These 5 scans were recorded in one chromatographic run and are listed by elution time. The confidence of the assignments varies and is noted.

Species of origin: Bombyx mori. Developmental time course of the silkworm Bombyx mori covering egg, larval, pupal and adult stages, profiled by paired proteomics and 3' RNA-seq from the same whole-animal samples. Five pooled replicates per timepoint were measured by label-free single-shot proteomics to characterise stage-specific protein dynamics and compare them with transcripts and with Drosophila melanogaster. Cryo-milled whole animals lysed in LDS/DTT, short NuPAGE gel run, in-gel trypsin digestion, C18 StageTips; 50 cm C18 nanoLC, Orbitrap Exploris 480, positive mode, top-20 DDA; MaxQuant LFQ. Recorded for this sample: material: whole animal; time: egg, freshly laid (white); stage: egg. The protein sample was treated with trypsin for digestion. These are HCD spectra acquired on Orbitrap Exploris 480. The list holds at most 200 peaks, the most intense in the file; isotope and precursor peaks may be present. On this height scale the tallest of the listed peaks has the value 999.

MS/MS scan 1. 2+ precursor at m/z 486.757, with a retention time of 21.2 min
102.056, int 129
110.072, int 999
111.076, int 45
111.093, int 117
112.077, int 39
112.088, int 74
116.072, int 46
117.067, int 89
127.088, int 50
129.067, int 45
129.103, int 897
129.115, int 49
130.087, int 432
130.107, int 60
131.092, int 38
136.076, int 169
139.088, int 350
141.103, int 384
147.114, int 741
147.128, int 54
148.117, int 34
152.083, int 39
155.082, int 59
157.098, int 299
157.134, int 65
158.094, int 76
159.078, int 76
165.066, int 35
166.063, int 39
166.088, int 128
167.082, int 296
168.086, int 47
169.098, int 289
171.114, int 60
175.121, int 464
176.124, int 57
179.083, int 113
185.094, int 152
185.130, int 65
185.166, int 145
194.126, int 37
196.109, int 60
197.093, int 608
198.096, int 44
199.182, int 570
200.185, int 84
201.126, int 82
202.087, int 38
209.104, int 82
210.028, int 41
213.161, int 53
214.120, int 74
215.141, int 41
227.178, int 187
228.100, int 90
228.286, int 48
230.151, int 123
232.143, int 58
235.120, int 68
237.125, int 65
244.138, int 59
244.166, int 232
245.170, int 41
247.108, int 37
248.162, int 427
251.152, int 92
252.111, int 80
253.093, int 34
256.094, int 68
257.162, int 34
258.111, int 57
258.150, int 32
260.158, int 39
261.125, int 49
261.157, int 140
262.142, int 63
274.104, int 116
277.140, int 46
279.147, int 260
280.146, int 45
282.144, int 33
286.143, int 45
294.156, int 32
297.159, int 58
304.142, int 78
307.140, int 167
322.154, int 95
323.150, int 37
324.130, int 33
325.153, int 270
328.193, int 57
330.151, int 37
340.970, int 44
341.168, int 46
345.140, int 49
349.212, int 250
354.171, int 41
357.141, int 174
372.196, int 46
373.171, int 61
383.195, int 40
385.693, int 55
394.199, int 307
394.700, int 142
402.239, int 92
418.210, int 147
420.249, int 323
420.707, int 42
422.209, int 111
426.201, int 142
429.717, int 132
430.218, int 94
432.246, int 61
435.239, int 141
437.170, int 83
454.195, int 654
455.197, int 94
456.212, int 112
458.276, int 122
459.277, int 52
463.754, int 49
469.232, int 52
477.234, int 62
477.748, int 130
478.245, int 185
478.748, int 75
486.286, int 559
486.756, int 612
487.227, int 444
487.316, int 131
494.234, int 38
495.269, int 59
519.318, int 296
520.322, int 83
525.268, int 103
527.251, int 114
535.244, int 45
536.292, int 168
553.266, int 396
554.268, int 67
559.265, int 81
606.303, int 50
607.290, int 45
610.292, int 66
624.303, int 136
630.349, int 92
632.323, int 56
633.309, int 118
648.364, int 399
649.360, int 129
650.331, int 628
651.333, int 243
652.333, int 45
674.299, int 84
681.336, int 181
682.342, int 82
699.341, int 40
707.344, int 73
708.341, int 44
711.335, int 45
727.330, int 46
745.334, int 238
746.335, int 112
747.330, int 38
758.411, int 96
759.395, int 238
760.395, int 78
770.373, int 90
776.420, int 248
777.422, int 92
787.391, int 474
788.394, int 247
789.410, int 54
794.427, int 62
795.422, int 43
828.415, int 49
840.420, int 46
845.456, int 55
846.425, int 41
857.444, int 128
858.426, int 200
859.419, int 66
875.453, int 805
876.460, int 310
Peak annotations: 147.114 is y1+ +K, 422.209 is y3+ +M(+15.99)Q, 559.265 is y4+ +H, 674.299 is y5+ +D, 745.334 is y6+ +A, 373.171 is y6++, 858.426 is y7+ +L, 429.717 is y7++, 227.178 is b2+ +LL, 129.103 is y1-H2O+, 130.087 is y1-NH3+, 257.162 is y2-H2O+, 258.150 is y2-NH3+, 495.269 is y4-CH4SO+, 681.336 is y6-CH4SO+, 727.330 is y6-H2O+, 840.420 is y7-H2O+, 420.707 is y7-H2O++, 199.182 is a2+, 477.748 is parent-NH3++, 110.072 is immonium H, 111.076 is immonium H 13C, 130.107 is y1-H2O+ 13C, 131.092 is y1-NH3+ 13C, 148.117 is y1+ 13C, 200.185 is a2+ 13C, 430.218 is y7++ 13C, 682.342 is y6-CH4SO+ 13C, 746.335 is y6+ 13C
Candidate sequences:
1) LLADHM(+15.99)QK isolated at M+1 | 0.85
Theoretical neutral mass: 970.4906 Da
Cleavages seen: 6 of 7

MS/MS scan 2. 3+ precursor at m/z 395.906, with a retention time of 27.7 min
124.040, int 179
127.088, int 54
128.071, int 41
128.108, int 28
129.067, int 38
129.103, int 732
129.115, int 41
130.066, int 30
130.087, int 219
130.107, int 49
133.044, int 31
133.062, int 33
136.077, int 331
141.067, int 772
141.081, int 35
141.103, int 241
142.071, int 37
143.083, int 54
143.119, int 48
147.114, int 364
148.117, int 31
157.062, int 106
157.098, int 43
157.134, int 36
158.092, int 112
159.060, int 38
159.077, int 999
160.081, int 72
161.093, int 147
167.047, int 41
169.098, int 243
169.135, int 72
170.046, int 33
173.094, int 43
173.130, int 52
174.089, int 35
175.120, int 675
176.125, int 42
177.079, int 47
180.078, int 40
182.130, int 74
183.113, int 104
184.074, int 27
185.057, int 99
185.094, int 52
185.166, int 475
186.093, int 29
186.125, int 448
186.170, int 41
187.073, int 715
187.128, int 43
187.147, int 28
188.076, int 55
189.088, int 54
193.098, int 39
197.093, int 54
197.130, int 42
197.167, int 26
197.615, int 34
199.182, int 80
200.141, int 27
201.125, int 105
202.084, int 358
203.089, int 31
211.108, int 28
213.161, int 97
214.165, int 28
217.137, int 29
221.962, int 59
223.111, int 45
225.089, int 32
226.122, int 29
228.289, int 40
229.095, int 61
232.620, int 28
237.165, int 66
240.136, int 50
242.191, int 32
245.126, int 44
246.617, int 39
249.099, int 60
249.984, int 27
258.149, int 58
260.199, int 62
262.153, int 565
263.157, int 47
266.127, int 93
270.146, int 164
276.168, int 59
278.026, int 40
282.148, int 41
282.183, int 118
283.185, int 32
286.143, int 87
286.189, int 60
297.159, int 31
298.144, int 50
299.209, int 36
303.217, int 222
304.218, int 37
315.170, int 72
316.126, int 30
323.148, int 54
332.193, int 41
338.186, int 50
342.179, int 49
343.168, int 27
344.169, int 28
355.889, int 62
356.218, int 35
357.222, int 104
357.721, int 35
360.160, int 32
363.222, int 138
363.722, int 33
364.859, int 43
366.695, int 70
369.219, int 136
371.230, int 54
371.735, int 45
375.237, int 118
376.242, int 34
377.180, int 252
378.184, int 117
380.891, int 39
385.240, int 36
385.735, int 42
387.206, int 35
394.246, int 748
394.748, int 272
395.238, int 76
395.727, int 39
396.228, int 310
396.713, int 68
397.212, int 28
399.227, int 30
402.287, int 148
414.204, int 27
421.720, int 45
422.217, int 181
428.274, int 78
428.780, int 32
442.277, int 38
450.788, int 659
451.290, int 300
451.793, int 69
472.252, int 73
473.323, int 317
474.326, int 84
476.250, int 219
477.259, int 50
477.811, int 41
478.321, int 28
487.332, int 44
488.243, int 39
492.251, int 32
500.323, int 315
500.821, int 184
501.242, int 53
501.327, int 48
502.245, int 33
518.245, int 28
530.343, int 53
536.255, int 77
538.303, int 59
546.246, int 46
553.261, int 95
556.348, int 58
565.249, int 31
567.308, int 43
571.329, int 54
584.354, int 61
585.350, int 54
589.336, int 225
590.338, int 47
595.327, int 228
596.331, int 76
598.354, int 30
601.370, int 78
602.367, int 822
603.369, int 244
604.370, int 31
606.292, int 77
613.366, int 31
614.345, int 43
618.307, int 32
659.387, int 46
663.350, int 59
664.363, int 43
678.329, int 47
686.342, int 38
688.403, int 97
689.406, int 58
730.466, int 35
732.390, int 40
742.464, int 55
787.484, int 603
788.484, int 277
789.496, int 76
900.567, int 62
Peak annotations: 175.120 is y1+ +R, 303.217 is y2+ +K, 402.287 is y3+ +V, 473.323 is y4+ +A, 237.165 is y4++, 602.367 is y5+ +E, 787.484 is y6+ +K(+57.02), 394.246 is y6++, 900.567 is y7+ +I, 450.788 is y7++, 500.323 is y8++ +V, 187.073 is b2+ +GE, 286.143 is b3+ +V, 399.227 is b4+ +I, 158.092 is y1-NH3+, 286.189 is y2-NH3+, 584.354 is y5-H2O+, 385.240 is y6-H2O++, 385.735 is y6-NH3++, 442.277 is y7-NH3++, 159.077 is a2+, 258.149 is a3+, 371.230 is a4+, 299.209 is AVK internal, 129.115 is immonium R, 160.081 is a2+ 13C, 176.125 is y1+ 13C, 188.076 is b2+ 13C, 304.218 is y2+ 13C, 394.748 is y6++ 13C, 451.290 is y7++ 13C, 451.793 is y7++ 13C2, 474.326 is y4+ 13C, 500.821 is y8++ 13C, 501.327 is y8++ 13C2, 603.369 is y5+ 13C, 604.370 is y5+ 13C2, 788.484 is y6+ 13C
Candidate sequences:
1) GEVIK(+57.02)EAVKR | 0.75

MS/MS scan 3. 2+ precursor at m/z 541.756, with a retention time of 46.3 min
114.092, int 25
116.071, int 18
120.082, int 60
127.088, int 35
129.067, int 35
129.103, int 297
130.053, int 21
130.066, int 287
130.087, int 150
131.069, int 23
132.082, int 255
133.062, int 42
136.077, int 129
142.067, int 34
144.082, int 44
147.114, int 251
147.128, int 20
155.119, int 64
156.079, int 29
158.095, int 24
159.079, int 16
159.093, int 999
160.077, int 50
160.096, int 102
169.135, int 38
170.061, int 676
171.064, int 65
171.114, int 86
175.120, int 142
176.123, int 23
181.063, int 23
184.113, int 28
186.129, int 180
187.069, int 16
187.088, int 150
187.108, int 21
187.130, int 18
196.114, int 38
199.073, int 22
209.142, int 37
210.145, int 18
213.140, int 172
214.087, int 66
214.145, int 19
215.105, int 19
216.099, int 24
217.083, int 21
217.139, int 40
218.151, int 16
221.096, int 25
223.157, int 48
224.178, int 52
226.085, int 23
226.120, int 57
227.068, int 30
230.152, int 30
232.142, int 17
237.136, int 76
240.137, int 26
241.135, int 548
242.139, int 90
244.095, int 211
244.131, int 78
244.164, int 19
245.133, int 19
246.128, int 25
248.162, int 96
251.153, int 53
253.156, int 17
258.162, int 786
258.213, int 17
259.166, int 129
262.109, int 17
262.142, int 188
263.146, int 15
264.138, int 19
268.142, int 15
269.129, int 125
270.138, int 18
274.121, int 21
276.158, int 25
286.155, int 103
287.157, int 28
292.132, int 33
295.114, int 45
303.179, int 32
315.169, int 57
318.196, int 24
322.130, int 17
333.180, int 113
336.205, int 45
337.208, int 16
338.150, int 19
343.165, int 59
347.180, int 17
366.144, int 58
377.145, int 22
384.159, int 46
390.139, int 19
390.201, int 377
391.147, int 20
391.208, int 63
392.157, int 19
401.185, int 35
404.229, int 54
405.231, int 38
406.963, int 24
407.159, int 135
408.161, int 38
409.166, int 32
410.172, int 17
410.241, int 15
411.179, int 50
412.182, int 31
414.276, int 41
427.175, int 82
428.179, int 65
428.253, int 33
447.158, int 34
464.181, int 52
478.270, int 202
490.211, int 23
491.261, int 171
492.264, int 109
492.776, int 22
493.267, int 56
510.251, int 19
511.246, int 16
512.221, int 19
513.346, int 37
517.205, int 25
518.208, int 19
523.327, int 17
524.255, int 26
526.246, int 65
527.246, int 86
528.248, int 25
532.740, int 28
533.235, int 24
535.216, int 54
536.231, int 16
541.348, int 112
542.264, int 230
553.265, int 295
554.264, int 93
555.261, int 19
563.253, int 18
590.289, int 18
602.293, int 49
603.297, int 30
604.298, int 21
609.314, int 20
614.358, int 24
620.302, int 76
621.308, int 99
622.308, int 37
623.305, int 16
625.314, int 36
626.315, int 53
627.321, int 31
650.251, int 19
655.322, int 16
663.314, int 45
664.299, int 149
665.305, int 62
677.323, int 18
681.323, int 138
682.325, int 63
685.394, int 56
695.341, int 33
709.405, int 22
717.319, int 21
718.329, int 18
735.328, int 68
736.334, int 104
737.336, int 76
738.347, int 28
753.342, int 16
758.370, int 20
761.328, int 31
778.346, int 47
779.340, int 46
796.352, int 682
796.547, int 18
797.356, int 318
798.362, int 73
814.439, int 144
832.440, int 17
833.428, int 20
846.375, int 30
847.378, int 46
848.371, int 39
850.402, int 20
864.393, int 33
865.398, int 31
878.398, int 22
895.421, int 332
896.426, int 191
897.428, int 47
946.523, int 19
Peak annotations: 147.114 is y1+ +K, 262.142 is y2+ +D, 333.180 is y3+ +A, 390.201 is y4+ +G, 553.265 is y5+ +Y, 681.323 is y6+ +Q, 796.352 is y7+ +D, 895.421 is y8+ +V, 286.155 is b2+ +WV, 401.185 is b3+ +D, 129.103 is y1-H2O+, 130.087 is y1-NH3+, 244.131 is y2-H2O+, 315.169 is y3-H2O+, 187.088 is y4-NH3++, 663.314 is y6-H2O+, 664.299 is y6-NH3+, 778.346 is y7-H2O+, 878.398 is y8-NH3+, 512.221 is b4-NH3+, 258.162 is a2+, 532.740 is parent-NH3++, 129.067 is GA internal, 187.108 is VD-CO internal, 215.105 is VD internal, 216.099 is DQ-CO internal, 221.096 is YG internal, 244.095 is DQ internal, 264.138 is QY-CO internal, 292.132 is QY internal, 343.165 is VDQ internal, 407.159 is DQY internal, 464.181 is DQYG internal, 136.077 is immonium Y, 159.093 is immonium W, 160.096 is immonium W 13C, 245.133 is y2-H2O+ 13C, 259.166 is a2+ 13C, 263.146 is y2+ 13C, 287.157 is b2+ 13C, 391.208 is y4+ 13C, 408.161 is DQY internal 13C, 554.264 is y5+ 13C, 665.305 is y6-NH3+ 13C, 682.325 is y6+ 13C, 797.356 is y7+ 13C, 798.362 is y7+ 13C2, 896.426 is y8+ 13C, 897.428 is y8+ 13C2
Candidate sequences:
1) WVDQYGADK isolated at M+1 | 0.99
Theoretical neutral mass: 1080.4876 Da
Cleavages seen: 8 of 8

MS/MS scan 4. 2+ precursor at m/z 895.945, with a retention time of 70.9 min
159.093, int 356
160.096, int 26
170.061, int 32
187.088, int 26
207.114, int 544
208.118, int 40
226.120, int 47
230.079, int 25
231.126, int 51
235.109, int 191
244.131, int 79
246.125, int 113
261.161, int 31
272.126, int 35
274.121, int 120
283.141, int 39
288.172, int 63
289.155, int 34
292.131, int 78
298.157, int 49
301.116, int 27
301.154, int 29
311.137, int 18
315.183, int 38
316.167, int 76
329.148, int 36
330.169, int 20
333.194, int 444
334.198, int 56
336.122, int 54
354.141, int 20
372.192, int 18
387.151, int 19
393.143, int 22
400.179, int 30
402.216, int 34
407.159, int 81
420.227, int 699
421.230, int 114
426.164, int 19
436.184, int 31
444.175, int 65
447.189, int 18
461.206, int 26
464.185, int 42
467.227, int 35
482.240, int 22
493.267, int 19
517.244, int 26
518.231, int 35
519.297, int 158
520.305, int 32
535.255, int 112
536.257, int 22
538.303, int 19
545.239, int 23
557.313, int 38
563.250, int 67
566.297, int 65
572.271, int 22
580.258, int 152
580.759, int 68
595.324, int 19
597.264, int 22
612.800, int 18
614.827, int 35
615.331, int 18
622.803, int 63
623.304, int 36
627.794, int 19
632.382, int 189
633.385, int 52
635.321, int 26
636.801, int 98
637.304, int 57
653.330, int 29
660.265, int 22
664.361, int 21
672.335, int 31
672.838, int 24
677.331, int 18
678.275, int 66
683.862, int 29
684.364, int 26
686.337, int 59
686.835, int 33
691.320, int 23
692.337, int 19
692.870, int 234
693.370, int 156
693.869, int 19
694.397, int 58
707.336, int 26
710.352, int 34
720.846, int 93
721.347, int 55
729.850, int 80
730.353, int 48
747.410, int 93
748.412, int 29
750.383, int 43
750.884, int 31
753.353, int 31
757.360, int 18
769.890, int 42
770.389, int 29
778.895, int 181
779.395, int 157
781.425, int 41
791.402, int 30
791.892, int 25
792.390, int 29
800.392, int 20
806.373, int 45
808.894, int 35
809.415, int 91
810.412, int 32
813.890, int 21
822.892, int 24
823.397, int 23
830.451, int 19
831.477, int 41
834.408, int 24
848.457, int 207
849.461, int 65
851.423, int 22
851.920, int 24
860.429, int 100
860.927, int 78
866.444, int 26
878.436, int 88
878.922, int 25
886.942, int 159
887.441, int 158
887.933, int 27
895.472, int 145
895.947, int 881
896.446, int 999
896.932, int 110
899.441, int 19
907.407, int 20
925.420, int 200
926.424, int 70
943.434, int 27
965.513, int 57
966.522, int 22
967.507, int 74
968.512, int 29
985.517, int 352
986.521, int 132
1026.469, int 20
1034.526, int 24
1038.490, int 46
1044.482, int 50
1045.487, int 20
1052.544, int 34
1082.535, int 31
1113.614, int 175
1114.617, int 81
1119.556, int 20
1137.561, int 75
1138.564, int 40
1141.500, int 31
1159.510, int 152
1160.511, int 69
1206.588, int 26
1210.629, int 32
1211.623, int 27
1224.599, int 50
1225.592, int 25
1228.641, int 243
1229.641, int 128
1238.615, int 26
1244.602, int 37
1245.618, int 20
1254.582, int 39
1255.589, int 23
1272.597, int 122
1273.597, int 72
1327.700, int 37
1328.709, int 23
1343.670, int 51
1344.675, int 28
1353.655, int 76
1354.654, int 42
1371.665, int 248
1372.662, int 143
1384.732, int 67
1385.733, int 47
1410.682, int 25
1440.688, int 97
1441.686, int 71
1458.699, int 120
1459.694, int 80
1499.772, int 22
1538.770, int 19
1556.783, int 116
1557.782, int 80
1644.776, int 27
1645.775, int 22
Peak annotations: 333.194 is y2+ +WK, 420.227 is y3+ +S, 519.297 is y4+ +V, 632.382 is y5+ +L, 747.410 is y6+ +D, 848.457 is y7+ +T, 985.517 is y8+ +H, 493.267 is y8++, 1113.614 is y9+ +K, 557.313 is y9++, 1228.641 is y10+ +D, 614.827 is y10++, 1327.700 is y11+ +V, 664.361 is y11++, 1384.732 is y12+ +G, 692.870 is y12++, 1499.772 is y13+ +D, 750.383 is y13++, 1556.783 is y14+ +G, 778.895 is y14++, 860.429 is y15++ +Y, 235.109 is b2+ +AY, 292.131 is b3+ +G, 407.159 is b4+ +D, 464.185 is b5+ +G, 563.250 is b6+ +V, 678.275 is b7+ +D, 806.373 is b8+ +K, 943.434 is b9+ +H, 1044.482 is b10+ +T, 1159.510 is b11+ +D, 580.258 is b11++, 1272.597 is b12+ +L, 636.801 is b12++, 1371.665 is b13+ +V, 686.337 is b13++, 1458.699 is b14+ +S, 729.850 is b14++, 1644.776 is b15+ +W, 822.892 is b15++, 315.183 is y2-H2O+, 316.167 is y2-NH3+, 402.216 is y3-H2O+, 830.451 is y7-H2O+, 967.507 is y8-H2O+, 1210.629 is y10-H2O+, 683.862 is y12-H2O++, 1538.770 is y14-H2O+, 769.890 is y14-H2O++, 851.423 is y15-H2O++, 274.121 is b3-H2O+, 545.239 is b6-H2O+, 660.265 is b7-H2O+, 925.420 is b9-H2O+, 1026.469 is b10-H2O+, 1141.500 is b11-H2O+, 1254.582 is b12-H2O+, 627.794 is b12-H2O++, 1353.655 is b13-H2O+, 677.331 is b13-H2O++, 1440.688 is b14-H2O+, 720.846 is b14-H2O++, 813.890 is b15-H2O++, 207.114 is a2+, 436.184 is a5+, 535.255 is a6+, 1244.602 is a12+, 1343.670 is a13+, 886.942 is parent-H2O++, 895.947 is parent++, 230.079 is GDG internal, 244.131 is DK internal, 272.126 is DGV internal, 329.148 is GDGV internal, 330.169 is TDL internal, 336.122 is YGD internal, 354.141 is HTD internal, 387.151 is DGVD internal, 393.143 is YGDG internal, 467.227 is HTDL internal, 482.240 is DKHT internal, 159.093 is immonium W, 160.096 is immonium W 13C, 208.118 is a2+ 13C, 334.198 is y2+ 13C, 421.230 is y3+ 13C, 536.257 is a6+ 13C, 580.759 is b11++ 13C, 615.331 is y10++ 13C, 633.385 is y5+ 13C, 637.304 is b12++ 13C, 684.364 is y12-H2O++ 13C, 686.835 is b13++ 13C, 693.370 is y12++ 13C, 693.869 is y12++ 13C2, 721.347 is b14-H2O++ 13C, 730.353 is b14++ 13C, 748.412 is y6+ 13C, 750.884 is y13++ 13C, 770.389 is y14-H2O++ 13C, 779.395 is y14++ 13C, 823.397 is b15++ 13C, 849.461 is y7+ 13C, 851.920 is y15-H2O++ 13C, 860.927 is y15++ 13C, 887.441 is parent-H2O++ 13C, 896.446 is parent++ 13C, 926.424 is b9-H2O+ 13C, 968.512 is y8-H2O+ 13C, 986.521 is y8+ 13C, 1045.487 is b10+ 13C, 1114.617 is y9+ 13C, 1160.511 is b11+ 13C, 1211.623 is y10-H2O+ 13C, 1229.641 is y10+ 13C, 1255.589 is b12-H2O+ 13C, 1273.597 is b12+ 13C, 1328.709 is y11+ 13C, 1344.675 is a13+ 13C, 1354.654 is b13-H2O+ 13C, 1372.662 is b13+ 13C, 1385.733 is y12+ 13C, 1441.686 is b14-H2O+ 13C, 1459.694 is b14+ 13C, 1557.782 is y14+ 13C, 1645.775 is b15+ 13C
Candidate sequences:
1) AYGDGVDKHTDLVSWK | 0.99
Theoretical neutral mass: 1789.8635 Da
Cleavages seen: 15 of 15
Peptide ends: one end was not made by the enzyme

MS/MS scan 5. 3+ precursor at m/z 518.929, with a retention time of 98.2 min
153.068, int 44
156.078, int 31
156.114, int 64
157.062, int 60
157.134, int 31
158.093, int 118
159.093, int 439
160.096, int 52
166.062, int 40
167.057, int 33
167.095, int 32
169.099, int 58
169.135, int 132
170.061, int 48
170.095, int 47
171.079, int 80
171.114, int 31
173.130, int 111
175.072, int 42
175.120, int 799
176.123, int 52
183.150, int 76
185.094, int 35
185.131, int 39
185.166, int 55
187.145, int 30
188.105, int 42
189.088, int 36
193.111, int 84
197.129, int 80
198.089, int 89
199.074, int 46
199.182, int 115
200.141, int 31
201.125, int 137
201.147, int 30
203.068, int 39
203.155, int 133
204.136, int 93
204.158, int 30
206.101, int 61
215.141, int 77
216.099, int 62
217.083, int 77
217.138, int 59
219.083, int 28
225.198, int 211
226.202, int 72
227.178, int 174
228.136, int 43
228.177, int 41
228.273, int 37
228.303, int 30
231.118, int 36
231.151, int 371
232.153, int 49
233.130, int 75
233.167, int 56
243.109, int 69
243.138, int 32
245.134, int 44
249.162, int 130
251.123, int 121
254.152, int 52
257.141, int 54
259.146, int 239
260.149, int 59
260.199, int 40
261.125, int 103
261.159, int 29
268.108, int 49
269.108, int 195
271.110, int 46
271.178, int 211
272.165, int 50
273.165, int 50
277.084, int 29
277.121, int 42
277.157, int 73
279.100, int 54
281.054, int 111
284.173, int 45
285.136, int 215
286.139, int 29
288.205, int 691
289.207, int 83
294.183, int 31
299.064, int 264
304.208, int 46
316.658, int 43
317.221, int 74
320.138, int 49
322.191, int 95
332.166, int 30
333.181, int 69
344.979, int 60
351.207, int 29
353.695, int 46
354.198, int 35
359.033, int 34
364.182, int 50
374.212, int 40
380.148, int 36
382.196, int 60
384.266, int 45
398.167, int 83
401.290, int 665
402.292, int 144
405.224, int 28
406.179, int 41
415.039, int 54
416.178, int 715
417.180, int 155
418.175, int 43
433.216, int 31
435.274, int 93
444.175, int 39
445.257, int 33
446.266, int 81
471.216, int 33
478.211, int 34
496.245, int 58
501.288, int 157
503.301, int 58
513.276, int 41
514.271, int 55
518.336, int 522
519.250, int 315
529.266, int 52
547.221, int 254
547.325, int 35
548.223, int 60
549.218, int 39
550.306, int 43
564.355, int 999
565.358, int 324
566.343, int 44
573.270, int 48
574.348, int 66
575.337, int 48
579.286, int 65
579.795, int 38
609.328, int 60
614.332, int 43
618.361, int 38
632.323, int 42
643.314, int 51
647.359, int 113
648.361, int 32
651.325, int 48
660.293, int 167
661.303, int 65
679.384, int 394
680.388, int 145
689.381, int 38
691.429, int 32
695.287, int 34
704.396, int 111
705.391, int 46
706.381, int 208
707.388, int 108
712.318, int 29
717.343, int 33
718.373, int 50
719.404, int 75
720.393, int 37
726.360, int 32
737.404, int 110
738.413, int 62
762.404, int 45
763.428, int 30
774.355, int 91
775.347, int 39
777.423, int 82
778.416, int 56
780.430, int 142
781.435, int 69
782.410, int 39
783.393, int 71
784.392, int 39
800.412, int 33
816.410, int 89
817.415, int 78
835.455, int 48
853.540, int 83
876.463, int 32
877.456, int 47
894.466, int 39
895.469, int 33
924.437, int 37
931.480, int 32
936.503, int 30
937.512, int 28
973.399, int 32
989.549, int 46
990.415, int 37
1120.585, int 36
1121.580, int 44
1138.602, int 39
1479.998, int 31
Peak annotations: 175.120 is y1+ +R, 288.205 is y2+ +L, 401.290 is y3+ +I, 201.147 is y3++, 564.355 is y4+ +Y, 679.384 is y5+ +D, 780.430 is y6+ +T, 1138.602 is y9+ +MLN, 416.178 is b3+ +MFH, 547.221 is b4+ +M, 774.355 is b6+ +LN, 990.415 is b8+ +TD, 158.093 is y1-NH3+, 271.178 is y2-NH3+, 384.266 is y3-NH3+, 547.325 is y4-NH3+, 876.463 is y7-H2O+, 989.549 is y8-H2O+, 1120.585 is y9-H2O+, 1121.580 is y9-NH3+, 398.167 is b3-H2O+, 973.399 is b8-NH3+, 251.123 is a2+, 188.105 is NT-CO internal, 189.088 is TD-CO internal, 198.089 is NT-H2O internal, 199.074 is TD-H2O internal, 199.182 is IL-CO internal, 200.141 is LN-CO internal, 216.099 is NT internal, 217.083 is TD internal, 217.138 is ML-CO internal, 227.178 is IL internal, 228.136 is LN internal, 245.134 is ML internal, 249.162 is YI-CO internal, 257.141 is FH-CO internal, 269.108 is HM internal, 277.157 is YI internal, 279.100 is DY internal, 285.136 is FH internal, 380.148 is TDY internal, 382.196 is HML internal, 529.266 is FHML internal, 176.123 is y1+ 13C, 286.139 is FH internal 13C, 289.207 is y2+ 13C, 402.292 is y3+ 13C, 417.180 is b3+ 13C, 548.223 is b4+ 13C, 565.358 is y4+ 13C, 680.388 is y5+ 13C, 781.435 is y6+ 13C
Candidate sequences:
1) MFHMLNTDYILR isolated at M+1 | 0.99
Theoretical neutral mass: 1552.7530 Da
Cleavages seen: 8 of 11